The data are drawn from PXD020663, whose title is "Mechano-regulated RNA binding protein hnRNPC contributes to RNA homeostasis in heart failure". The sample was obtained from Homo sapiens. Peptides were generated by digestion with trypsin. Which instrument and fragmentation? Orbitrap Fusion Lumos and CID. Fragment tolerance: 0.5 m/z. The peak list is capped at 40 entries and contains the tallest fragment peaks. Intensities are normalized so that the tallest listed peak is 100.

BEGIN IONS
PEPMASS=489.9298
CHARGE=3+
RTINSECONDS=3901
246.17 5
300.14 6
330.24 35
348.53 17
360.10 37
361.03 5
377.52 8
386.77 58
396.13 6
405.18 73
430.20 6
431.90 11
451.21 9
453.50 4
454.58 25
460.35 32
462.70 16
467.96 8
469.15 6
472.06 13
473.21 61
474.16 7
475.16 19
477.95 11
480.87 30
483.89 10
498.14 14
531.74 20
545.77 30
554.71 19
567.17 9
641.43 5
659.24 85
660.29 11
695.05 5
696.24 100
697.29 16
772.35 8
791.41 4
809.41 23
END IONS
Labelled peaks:
246.17 y2
360.10 y4
473.21 y5
659.24 y7
330.24 y7^2
772.35 y8
386.77 y8^2
451.21 y9^2
567.17 b2
696.24 b3
809.41 b4
462.70 b5^2
498.14 b6^2
554.71 b7^2
791.41 b4-H2O
545.77 b7-H2O^2
483.89 prec-H2O^3
361.03 y4 isotope
474.16 y5 isotope
660.29 y7 isotope
697.29 b3 isotope
What it could be:
1. [TMTpro]-FDEIDAIGGAR (prob. 0.99)
Modifications: a TMTpro tag on the N-terminus | Elemental formula: C58[13C]7H103N15[15N]2O21 | Precursor mass error: -1.0 ppm | Share of listed intensity explained: 65% | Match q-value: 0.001 | Source protein: 26S proteasome regulatory subunit 7 (PSMC2, P35998) | Residues: 274-284 | Protein's organism: Homo sapiens | Measured neutral mass: 1466.768 Da | Order taken from the database: F1-D2, A10-R11